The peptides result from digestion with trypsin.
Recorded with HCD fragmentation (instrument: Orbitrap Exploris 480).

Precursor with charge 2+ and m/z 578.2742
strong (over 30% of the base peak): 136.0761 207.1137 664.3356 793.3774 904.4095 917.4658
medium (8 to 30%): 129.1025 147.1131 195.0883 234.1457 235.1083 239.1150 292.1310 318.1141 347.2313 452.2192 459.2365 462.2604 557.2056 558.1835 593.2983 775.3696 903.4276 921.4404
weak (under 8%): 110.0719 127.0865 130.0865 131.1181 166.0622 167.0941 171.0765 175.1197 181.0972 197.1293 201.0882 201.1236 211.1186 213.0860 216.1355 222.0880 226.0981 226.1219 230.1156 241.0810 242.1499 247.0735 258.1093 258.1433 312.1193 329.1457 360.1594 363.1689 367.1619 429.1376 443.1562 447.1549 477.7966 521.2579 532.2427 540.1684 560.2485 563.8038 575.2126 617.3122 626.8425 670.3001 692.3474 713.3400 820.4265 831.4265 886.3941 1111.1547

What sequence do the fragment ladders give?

The neutral mass is 1154.534 Da for the 2+ precursor at m/z 578.2742.

Start at 19.018 (water plus a proton) and follow the y series from the C-terminus:
y1 147.1131: +128.0953 = K
y2 234.1457: +87.0326 = S
y3 347.2313: +113.0856 = L/I
y4 462.2604: +115.0291 = D
y5 593.2983: +131.0379 = M
y6 664.3356: +71.0373 = A
y7 793.3774: +129.0418 = E
y8 921.4404: +128.0630 = Q
Last y ion to whole peptide (MH+): 234.10 = possibly A + Y, or F + S, or H + P (order not shown)

From the N-terminus, the b series, with one proton (1.007) as its origin:
b2 235.1083: +234.1010 = possibly A + Y, or F + S, or H + P (order not shown)
b3 363.1689: +128.0606 = Q

Together the steps give <gap 234.1010>QEAMDLSK, with each open stretch written as its mass. L = Leu or Ile.

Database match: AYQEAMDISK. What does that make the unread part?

The gap of 234.1010 is AY, calculated 234.100.
The peptide's calculated mass is 1154.528 Da.

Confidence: 99%
Fragment ions: a2 207.1137; imm. Y 136.0761; y7 793.3774; y8-NH3 904.4095; y6 664.3356; y8-H2O^2+ 452.2192; y2 234.1457; y8 921.4404; y5 593.2983; b2 235.1083; y1-H2O 129.1025; y3 347.2313; y4 462.2604; int(AMD) 318.1141; y1 147.1131; y7-H2O 775.3696; y8-H2O 903.4276; int(YQ) 292.1310; int(EAMD) 447.1549; b3 363.1689; int(QE) 258.1093; int(QEA) 329.1457; y2-H2O 216.1355; int(IS) 201.1236; int(QE-CO) 230.1156; int(MD) 247.0735; int(EA) 201.0882; int(MDI) 360.1594; y1-NH3 130.0865